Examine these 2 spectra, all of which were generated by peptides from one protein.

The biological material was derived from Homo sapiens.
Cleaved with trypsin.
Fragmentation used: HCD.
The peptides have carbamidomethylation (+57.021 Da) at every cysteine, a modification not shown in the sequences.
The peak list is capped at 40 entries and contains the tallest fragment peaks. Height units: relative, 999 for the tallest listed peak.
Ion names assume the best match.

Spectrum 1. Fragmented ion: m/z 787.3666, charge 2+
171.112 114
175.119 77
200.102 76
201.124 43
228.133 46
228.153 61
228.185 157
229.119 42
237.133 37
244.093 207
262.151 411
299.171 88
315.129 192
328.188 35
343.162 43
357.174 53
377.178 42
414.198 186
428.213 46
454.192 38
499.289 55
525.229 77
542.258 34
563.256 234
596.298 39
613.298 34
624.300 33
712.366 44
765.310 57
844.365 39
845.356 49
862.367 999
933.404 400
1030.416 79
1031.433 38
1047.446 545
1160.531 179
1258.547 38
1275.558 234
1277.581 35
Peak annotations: 175.119: y1, 262.151: y2, 377.178: y3, 563.256: y4, 765.310: y6, 862.367: y7, 933.404: y8, 1047.446: y9, 1160.531: y10, 1275.558: y11, 171.112: b2, 299.171: b3, 414.198: b4, 712.366: b7, 844.365: y7-H2O, 1030.416: y9-NH3, 624.300: b6-NH3, 200.102: AQ internal, 201.124: DL-CO internal, 228.133: LN internal, 229.119: DL internal, 244.093: QD internal, 315.129: AQD internal, 343.162: DLN internal, 357.174: QDL internal, 428.213: AQDL internal
Hits:
  VAQDLNAPSDWDSR [very strong]

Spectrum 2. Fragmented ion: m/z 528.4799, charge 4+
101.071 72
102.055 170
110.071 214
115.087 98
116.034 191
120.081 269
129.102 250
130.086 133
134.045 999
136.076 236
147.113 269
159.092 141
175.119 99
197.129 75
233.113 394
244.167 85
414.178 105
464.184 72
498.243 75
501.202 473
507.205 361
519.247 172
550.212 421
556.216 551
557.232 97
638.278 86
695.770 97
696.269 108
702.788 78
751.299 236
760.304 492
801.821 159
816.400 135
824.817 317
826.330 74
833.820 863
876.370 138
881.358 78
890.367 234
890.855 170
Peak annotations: 134.045: y1, 233.113: y2, 414.178: b3, 702.788: b11++, 760.304: b12++, 507.205: b12+++, 833.820: b13++, 556.216: b13+++, 890.367: b14++, 116.034: y1-H2O, 751.299: b12-H2O++, 824.817: b13-H2O++, 881.358: b14-H2O++, 102.055: a1, 110.071: Imm-H, 120.081: Imm-F
Hits:
  EFHSHEFHSHEDM(ox)LVVD [very strong]

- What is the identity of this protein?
  Osteopontin (SPP1, P10451).

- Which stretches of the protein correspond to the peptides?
  VAQDLNAPSDWDSR (207-220), EFHSHEFHSHEDMLVVD (272-288).

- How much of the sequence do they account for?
  Covered residues: 31/314 (10%).